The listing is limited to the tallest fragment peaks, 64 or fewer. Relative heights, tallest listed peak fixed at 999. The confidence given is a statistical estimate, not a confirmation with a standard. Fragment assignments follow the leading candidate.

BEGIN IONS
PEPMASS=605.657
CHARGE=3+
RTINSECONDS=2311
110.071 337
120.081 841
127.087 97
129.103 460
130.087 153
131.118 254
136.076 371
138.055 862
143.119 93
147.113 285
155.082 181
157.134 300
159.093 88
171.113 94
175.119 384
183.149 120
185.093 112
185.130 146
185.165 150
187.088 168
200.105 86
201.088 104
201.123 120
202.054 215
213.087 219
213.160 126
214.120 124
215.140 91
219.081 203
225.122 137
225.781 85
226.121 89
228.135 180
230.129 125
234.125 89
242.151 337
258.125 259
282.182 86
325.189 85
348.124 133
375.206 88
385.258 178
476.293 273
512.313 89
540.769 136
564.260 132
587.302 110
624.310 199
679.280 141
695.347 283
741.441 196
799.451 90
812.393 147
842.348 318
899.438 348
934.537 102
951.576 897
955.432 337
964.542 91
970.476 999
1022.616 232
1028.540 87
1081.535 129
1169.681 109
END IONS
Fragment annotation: [(175.119, "y1 +R"), (385.258, "y3 +PI"), (741.441, "y6 +NNK"), (951.576, "y8 +PL"), (476.293, "y8(2+)"), (1022.616, "y9 +A"), (1169.681, "y10 +F"), (219.081, "b2 +AM(+15.99)"), (348.124, "b3 +E"), (155.082, "b2-CH4SO"), (282.182, "int. APL"), (325.189, "int. PLN"), (375.206, "int. LNF"), (120.081, "immonium F")]
Candidate sequences:
1. AM(+15.99)EALNFAPLNNKPIR | confident
Modified residues: oxidation on M2
Formula: C80H131N23O23S
Monoisotopic mass: 1813.9509 Da
Backbone bonds with an ion: 8 of 15
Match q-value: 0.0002
Neutral mass: 1813.949 Da
Order taken from the database: A1-M2, A4-N6, P9-L10, N11-K13, P14-I15

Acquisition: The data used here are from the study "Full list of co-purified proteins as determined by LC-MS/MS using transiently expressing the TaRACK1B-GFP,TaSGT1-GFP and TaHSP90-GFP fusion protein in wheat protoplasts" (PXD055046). Taxonomy: Triticum aestivum. Conditions of this sample: material: protoplasts; genotype: transient expression of TaSGT1-GFP; treatment: bait TaSGT1-GFP; time: 16 h after transfection; extract: immunoprecipitation eluate. Proteolysis: trypsin. Fragmentation type: HCD.